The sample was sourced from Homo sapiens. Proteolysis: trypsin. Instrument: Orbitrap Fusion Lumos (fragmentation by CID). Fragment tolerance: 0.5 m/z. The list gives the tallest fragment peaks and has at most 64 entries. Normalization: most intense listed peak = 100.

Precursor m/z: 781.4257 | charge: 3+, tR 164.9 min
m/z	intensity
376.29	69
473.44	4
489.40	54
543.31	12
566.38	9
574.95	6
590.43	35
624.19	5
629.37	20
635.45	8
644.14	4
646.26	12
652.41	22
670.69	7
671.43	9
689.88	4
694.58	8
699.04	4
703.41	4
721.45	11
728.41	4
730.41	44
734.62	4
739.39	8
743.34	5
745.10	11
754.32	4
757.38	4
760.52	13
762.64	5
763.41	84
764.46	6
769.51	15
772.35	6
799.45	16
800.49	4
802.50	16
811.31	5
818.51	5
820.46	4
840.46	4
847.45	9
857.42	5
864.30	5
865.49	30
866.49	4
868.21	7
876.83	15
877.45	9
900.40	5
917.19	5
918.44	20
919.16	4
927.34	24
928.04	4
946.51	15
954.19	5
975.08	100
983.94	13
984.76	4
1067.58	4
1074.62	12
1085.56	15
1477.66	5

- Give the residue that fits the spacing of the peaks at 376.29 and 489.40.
  Gap of 113.11 observed, consistent with residue mass 113.08 for leucine or isoleucine (L/I).

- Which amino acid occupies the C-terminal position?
  K, lysine.

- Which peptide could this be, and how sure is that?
  [TMT6plex]-SLIQGAFQGC[Carbamidomethyl]SVSGMTLK[TMT6plex] (99%)

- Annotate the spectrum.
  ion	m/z
y1	376.29
y2	489.40
b3	543.31
b9^2	566.38
y3	590.43
b10^2	646.26
b4	671.43
y11^2	699.04
y4-18	703.41
y4	721.45
b5	728.41
b12-18^2	730.41
b12^2	739.39
y5-18	760.52
y12-18^2	763.41
y12^2	772.35
b6	799.45
b6 M+1	800.49
b14-18^2	802.50
y6-18	847.45
y6	865.49
y6 M+1	866.49
b15^2	876.83
y15^2	900.40
b16-18^2	918.44
b16^2	927.34
b7	946.51
b17-18^2	975.08
b17^2	983.94
b8	1074.62
b12	1477.66

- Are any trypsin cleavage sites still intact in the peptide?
  The peptide contains none.